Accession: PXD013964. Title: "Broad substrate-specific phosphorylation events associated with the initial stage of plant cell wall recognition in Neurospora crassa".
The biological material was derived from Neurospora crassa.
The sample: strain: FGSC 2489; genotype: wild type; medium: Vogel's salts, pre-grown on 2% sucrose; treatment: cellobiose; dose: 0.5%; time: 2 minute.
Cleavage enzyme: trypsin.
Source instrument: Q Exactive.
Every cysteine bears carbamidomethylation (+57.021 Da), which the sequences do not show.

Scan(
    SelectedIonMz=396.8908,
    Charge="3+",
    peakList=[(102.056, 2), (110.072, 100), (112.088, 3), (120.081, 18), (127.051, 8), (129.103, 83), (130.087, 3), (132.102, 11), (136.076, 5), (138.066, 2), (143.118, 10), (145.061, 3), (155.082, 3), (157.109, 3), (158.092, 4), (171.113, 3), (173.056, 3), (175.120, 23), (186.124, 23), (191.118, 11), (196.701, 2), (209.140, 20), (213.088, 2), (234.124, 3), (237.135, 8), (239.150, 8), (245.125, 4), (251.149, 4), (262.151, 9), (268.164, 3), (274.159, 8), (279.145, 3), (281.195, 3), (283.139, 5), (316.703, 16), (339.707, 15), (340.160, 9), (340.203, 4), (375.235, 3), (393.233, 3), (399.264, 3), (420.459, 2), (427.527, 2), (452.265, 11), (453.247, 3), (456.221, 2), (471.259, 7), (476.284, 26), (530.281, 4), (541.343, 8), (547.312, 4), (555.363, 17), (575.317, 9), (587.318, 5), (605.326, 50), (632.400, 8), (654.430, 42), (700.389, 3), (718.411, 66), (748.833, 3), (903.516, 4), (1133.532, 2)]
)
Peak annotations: y1 = 175.120 | y2 = 262.151 | y3 = 375.235 | y4 = 476.284 | y5 = 605.326 | y6 = 718.411 | y8++ = 452.265 | b2 = 171.113 | b5 = 471.259 | y1-H2O = 157.109 | y1-NH3 = 158.092 | y2-NH3 = 245.125 | y5-H2O = 587.318 | b5-H2O = 453.247 | a2 = 143.118 | E immonium = 102.056 | R-NH3 immonium = 112.088
Top hit: LGDGKLETLSR (prob. 99%)
Modifications: none; Mass error: -0.4 ppm; Share of listed intensity explained: 32%; Backbone bonds with an ion: 8 of 10; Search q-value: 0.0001; Source protein: Small ribosomal subunit protein bS6m (mrp17, Q7SB95); Position in protein: 95-105; Organism: Neurospora crassa; Neutral mass: 1187.651 Da; Order not shown by the fragments: L1-G2, G4-K5